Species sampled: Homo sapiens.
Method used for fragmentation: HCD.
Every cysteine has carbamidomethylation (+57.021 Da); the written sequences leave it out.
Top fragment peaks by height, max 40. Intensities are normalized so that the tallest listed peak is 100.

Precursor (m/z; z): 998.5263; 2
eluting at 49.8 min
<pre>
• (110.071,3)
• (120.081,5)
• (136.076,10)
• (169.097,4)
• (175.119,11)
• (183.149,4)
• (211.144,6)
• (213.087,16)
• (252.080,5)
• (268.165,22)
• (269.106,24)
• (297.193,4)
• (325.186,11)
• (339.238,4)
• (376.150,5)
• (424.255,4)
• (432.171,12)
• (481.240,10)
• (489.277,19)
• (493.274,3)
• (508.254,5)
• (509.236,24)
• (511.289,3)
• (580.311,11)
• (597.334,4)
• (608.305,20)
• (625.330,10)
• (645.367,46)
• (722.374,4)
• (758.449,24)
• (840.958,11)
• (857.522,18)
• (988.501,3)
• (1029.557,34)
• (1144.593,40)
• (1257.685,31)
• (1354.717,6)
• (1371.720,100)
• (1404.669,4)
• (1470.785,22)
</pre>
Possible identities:
  NSGGPLVNLDGDVIGVNSLR (almost certain, 99%)
Modified residues: none
Molecular formula: C84H142N26O30
Monoisotopic mass: 1995.0385 Da
Matched intensity: 77%
Bond coverage: 11 of 19
From protein: Serine protease HTRA4 (HTRA4, P83105)
Protein positions: 325-344
Taxon: Homo sapiens
Observed mass: 1995.038 Da
Order not shown by the fragments: N1-G4, P5-L6, G11-D12, G15-V16, N17-L19
Ion assignments: y1 = 175.119, PL-CO internal = 183.149, PL internal = 211.144, GPL internal = 268.165, GGPL internal = 325.186, PLVN internal = 424.255, y4 = 489.277, b6-H2O = 508.254, b6-NH3 = 509.236, a7 = 597.334, b7-NH3 = 608.305, b7 = 625.330, y6 = 645.367, y7 = 758.449, y16 2+ = 840.958, y8 = 857.522, y10 = 1029.557, y11 = 1144.593, y12 = 1257.685, y13 = 1371.720, y14 = 1470.785